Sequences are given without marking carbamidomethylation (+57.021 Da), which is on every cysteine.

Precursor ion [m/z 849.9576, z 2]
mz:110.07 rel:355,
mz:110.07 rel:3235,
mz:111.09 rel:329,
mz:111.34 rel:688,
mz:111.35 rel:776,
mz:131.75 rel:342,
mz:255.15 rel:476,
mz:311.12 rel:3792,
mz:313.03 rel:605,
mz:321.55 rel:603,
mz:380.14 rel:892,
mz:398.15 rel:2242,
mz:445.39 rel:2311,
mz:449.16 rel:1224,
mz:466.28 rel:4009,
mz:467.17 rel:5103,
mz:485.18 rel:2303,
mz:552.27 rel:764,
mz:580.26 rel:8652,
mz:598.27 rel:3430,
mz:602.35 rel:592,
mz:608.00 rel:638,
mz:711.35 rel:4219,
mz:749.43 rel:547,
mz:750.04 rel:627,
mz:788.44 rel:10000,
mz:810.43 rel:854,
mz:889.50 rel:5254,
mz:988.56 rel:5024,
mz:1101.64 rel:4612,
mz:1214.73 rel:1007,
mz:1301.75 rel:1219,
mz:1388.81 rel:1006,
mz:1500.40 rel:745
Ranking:
* (ac)-MHSSLLVTPPQPPPR | secure
Mods: acetylation on the N-terminus | Chemical formula: C76H123N21O21S | Theoretical neutral mass: 1697.8923 Da | From protein: Disabled homolog 2 (DAB2, P98082) | Location: 611-625 | Protein's organism: Homo sapiens | Neutral mass: 1697.901 Da | Residues the ladder does not order: M1-H2, P9-Q11, P12-R15
Ions assigned: 110.07 = immonium H, 255.15 = y2-NH3, 311.12 = b2, 380.14 = b3-H2O, 398.15 = b3, 466.28 = y4, 467.17 = b4-H2O, 485.18 = b4, 580.26 = b5-H2O, 598.27 = b5, 711.35 = b6, 788.44 = y7, 810.43 = b7, 889.50 = y8, 988.56 = y9, 1101.64 = y10, 1214.73 = y11, 1301.75 = y12, 1388.81 = y13

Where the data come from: Sample organism: Homo sapiens. These are HCD spectra.